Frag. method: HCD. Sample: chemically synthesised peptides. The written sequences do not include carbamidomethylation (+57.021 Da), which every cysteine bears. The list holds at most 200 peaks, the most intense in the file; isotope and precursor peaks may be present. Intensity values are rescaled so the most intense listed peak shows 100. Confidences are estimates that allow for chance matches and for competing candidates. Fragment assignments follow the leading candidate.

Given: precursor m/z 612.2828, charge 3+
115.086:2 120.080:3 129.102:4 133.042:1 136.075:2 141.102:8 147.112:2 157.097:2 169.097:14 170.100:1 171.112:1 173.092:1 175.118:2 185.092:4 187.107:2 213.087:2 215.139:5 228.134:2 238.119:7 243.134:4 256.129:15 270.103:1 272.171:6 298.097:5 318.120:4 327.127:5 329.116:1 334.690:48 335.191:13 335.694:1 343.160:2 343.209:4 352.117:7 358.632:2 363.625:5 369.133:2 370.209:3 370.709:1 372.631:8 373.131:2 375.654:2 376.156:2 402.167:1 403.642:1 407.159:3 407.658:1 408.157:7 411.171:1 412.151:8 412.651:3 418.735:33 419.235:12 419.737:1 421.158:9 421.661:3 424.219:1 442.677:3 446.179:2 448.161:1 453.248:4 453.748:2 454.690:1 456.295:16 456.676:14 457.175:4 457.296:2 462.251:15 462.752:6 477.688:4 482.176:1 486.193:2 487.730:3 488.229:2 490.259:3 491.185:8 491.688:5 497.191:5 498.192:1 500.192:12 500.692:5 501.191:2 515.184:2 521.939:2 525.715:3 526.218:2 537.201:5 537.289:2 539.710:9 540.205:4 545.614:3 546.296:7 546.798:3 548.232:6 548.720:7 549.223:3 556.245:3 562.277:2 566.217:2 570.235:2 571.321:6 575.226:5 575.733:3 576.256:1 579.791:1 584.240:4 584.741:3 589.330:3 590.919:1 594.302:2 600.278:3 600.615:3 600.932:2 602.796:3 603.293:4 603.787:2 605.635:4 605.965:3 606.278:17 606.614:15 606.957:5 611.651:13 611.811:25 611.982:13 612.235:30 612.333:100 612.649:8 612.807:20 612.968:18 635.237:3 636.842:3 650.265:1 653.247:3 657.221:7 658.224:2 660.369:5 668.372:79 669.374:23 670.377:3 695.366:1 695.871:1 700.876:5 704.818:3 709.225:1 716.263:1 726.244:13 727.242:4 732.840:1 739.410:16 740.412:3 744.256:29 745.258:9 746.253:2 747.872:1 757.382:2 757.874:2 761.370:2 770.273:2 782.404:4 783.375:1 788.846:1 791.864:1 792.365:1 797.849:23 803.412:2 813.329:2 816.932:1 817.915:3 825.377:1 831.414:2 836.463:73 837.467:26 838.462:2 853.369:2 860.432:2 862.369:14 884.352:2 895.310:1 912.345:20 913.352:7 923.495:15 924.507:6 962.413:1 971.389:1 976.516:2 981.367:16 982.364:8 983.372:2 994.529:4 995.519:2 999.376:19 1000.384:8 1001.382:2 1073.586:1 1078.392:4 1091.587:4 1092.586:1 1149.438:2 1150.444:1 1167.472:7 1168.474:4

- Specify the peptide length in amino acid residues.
  Residues: 17.

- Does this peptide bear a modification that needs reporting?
  Negative.

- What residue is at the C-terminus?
  Arginine (R).

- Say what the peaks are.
  133.042 a1 | 141.102 int(PA-28) | 157.097 int(SP-28) | 169.097 int(PA) | 170.100 int(PA) 13C | 175.118 y1 | 185.092 int(SP) | 213.087 int(PD) | 238.119 int(SPA-18) | 256.129 int(SPA) | 270.103 a2 | 272.171 y2 | 298.097 b2 | 329.116 b5(2+) | 334.690 y6(2+) | 335.191 y6(2+) 13C | 335.694 y6(2+) 13C2 | 343.160 int(SPAS) | 343.209 y3 | 363.625 b6-18(2+) | 369.133 b3 | 370.209 y7(2+) | 370.709 y7(2+) 13C | 372.631 b6(2+) | 373.131 b6(2+) 13C | 412.151 b7-18(2+) | 412.651 b7-18(2+) 13C | 418.735 y8(2+) | 419.235 y8(2+) 13C | 419.737 y8(2+) 13C2 | 421.158 b7(2+) | 421.661 b7(2+) 13C | 424.219 int(PASPA) | 448.161 b8-17(2+) | 453.248 y9-18(2+) | 453.748 y9-18(2+) 13C | 456.295 y4 | 456.676 b8(2+) | 457.175 b8(2+) 13C | 457.296 y4 13C | 462.251 y9(2+) | 462.752 y9(2+) 13C | 491.185 b9-18(2+) | 491.688 b9-18(2+) 13C | 497.191 b4 | 498.192 b4 13C | 500.192 b9(2+) | 500.692 b9(2+) 13C | 501.191 b9(2+) 13C2 | 537.289 y11-18(2+) | 539.710 b10-18(2+) | 546.296 y11(2+) | 546.798 y11(2+) 13C | 548.720 b10(2+) | 549.223 b10(2+) 13C | 571.321 y5 | 584.240 b11(2+) | 584.741 b11(2+) 13C | 606.278 prec-18(3+) | 606.614 prec-18(3+) 13C | 657.221 b5 | 658.224 b5 13C | 668.372 y6 | 669.374 y6 13C | 670.377 y6 13C2 | 716.263 a6 | 726.244 b6-18 | 727.242 b6-18 13C | 739.410 y7 | 740.412 y7 13C | 744.256 b6 | 745.258 b6 13C | 836.463 y8 | 837.467 y8 13C | 884.352 a8 | 895.310 b8-17 | 912.345 b8 | 913.352 b8 13C | 923.495 y9 | 971.389 a9 | 976.516 y10-18 | 981.367 b9-18 | 982.364 b9-18 13C | 983.372 b9-18 13C2 | 994.529 y10 | 999.376 b9 | 1000.384 b9 13C | 1001.382 b9 13C2 | 1091.587 y11 | 1092.586 y11 13C | 1167.472 b11 | 1168.474 b11 13C

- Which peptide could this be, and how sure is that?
  CHAQCSPASPAPDLAPR - 99%